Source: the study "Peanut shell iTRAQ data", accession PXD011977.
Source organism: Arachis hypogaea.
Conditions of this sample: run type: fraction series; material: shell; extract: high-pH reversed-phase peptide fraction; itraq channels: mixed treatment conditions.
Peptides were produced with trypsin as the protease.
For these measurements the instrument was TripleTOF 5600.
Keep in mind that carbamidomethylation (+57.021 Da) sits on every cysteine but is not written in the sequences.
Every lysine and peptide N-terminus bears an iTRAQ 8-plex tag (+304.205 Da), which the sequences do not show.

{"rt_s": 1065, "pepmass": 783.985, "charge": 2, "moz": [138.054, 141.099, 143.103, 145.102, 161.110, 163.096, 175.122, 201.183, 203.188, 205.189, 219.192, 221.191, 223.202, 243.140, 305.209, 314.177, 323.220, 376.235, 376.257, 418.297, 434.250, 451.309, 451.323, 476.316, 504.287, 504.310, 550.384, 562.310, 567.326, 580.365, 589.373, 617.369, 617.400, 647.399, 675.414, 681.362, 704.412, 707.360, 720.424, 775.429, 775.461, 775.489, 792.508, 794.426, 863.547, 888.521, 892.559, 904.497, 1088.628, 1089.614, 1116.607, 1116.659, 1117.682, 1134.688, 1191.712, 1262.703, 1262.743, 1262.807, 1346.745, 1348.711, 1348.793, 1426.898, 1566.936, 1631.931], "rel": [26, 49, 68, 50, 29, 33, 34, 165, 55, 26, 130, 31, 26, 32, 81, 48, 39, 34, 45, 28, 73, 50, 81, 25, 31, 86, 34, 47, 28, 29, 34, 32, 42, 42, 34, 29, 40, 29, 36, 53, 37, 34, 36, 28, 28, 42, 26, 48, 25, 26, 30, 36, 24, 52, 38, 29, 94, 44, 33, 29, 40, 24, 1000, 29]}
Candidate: AQISALVEK
Confidence in the match: good
Formula: C56[13C]14H123N17[15N]2O20; Calculated mass: 1565.9602 Da; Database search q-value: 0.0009; Neutral mass: 1565.955 Da; Residues the ladder does not order: L6-V7
Ion assignments: 451.323 [y1], 580.365 [y2], 792.508 [y4], 863.547 [y5], 1191.712 [y8], 376.257 [b1], 504.310 [b2], 617.400 [b3], 704.412 [b4], 775.461 [b5], 1116.659 [b8], 775.489 [y4-NH3], 476.316 [a2]